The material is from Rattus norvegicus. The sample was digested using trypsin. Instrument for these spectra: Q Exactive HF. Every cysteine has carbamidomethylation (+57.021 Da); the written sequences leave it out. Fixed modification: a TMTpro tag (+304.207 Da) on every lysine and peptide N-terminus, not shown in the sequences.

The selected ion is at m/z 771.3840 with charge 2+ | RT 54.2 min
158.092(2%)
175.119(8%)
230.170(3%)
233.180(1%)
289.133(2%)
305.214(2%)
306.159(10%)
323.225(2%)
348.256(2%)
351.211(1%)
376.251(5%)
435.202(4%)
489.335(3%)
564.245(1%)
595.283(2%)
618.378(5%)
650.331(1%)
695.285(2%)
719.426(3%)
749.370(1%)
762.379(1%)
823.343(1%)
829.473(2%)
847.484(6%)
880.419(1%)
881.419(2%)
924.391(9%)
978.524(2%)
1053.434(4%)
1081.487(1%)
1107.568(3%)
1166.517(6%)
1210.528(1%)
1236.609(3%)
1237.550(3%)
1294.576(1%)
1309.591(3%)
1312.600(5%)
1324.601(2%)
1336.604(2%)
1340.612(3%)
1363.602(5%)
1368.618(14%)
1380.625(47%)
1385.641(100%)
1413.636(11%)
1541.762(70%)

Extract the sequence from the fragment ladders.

The precursor, m/z 771.3840 with charge state 2+, has neutral mass 1540.753 Da.

y ladder, read from the C-terminal end, beginning with water plus a proton (19.018):
y1 175.119: +156.101 = R
y2 306.159: +131.040 = M
y3 435.202: +129.043 = E
y4 564.245: +129.043 = E
y5 695.285: +131.040 = M
y6 823.343: +128.058 = Q
y7 924.391: +101.048 = T
y8 1053.434: +129.043 = E
y9 1166.517: +113.083 = L/I
End of the y ladder to MH+: 375.24 = A with the terminal +304.21

b series, reading in from the N-terminus, initial value a proton (1.007):
b1 376.251: +375.244 = A with the terminal +304.21
b2 489.335: +113.084 = L/I
b3 618.378: +129.043 = E
b4 719.426: +101.048 = T
b5 847.484: +128.058 = Q
b6 978.524: +131.040 = M
b7 1107.568: +129.044 = E
b8 1236.609: +129.041 = E
Interval from the last b ion to the full peptide (MH+ less H2O): 287.14 = a gap that fits M + R, or T + W (order open)

ALETQMEEMR, calculated mass 1540.755 Da, is the peptide that was matched. The mass differences alone cannot distinguish L from I.

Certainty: 99%
Fragment matches: 175.119 = y1, 306.159 = y2, 435.202 = y3, 564.245 = y4, 695.285 = y5, 823.343 = y6, 924.391 = y7, 1053.434 = y8, 1166.517 = y9, 376.251 = b1, 489.335 = b2, 618.378 = b3, 719.426 = b4, 847.484 = b5, 978.524 = b6, 1107.568 = b7, 1236.609 = b8, 158.092 = y1-NH3, 289.133 = y2-NH3, 829.473 = b5-H2O, 348.256 = a1, 762.379 = p-H2O++, 1541.762 = p, 305.214 = whole tag